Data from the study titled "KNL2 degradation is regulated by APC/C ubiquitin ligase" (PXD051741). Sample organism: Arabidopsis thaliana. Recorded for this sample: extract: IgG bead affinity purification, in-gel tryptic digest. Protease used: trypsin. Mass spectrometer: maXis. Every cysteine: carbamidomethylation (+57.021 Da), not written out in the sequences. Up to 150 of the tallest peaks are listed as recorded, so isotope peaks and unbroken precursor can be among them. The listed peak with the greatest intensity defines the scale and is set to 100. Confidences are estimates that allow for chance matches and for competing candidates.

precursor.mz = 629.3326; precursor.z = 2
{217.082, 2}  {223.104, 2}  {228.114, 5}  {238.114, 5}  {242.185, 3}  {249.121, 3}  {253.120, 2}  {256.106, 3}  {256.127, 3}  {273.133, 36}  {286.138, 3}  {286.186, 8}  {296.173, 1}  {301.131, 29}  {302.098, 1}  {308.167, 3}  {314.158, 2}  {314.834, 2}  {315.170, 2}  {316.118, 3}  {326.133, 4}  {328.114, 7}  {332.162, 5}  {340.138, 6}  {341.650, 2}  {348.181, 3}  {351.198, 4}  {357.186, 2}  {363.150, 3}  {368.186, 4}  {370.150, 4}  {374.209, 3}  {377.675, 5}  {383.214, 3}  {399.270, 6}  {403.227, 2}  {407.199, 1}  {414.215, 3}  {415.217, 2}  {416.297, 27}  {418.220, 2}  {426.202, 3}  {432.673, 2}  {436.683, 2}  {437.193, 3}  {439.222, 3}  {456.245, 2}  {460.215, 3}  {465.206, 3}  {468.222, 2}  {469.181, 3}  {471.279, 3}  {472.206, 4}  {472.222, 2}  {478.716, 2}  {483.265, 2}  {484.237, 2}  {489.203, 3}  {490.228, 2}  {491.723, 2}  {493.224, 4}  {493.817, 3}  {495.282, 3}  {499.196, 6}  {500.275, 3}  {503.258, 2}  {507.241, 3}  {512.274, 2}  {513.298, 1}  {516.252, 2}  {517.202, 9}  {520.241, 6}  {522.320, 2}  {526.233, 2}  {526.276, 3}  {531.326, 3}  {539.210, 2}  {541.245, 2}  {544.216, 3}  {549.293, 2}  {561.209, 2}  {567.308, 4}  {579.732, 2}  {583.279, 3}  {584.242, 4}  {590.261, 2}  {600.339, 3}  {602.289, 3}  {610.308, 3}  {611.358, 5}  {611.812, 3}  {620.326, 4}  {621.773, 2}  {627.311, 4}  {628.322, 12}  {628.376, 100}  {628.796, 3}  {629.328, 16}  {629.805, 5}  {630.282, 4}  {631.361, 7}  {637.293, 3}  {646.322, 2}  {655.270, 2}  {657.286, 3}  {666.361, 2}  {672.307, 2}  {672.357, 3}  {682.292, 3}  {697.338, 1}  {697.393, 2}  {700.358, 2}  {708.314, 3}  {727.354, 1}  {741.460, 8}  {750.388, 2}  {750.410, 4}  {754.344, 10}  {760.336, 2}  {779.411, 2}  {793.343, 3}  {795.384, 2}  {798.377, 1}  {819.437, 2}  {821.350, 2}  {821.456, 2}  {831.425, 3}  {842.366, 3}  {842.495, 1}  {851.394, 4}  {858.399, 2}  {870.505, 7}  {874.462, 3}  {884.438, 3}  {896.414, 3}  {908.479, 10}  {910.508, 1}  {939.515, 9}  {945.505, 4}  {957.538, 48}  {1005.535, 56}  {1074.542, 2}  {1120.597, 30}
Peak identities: 416.297 y3, 531.326 y4, 741.460 y6, 870.505 y7, 957.538 y8, 1120.597 y9, 301.131 b2, 517.202 b4, 842.366 b7, 286.186 y2-NH3, 399.270 y3-NH3, 611.358 y5-NH3, 939.515 y8-H2O, 370.150 b3-H2O, 499.196 b4-H2O, 273.133 a2, 620.326 p-H2O 2+, 629.328 p 2+, 217.082 internal SE, 242.185 internal IK
Ranked matches:
* HYSELPDIKR	very high
Mods: none | Chemical formula: C56H88N16O17 | Calculated mass: 1256.6513 Da | Precursor mass error: -0.5 ppm | Matched intensity: 34% | Measured neutral mass: 1256.651 Da | Stretches of unproven order: L5-P6, I8-R10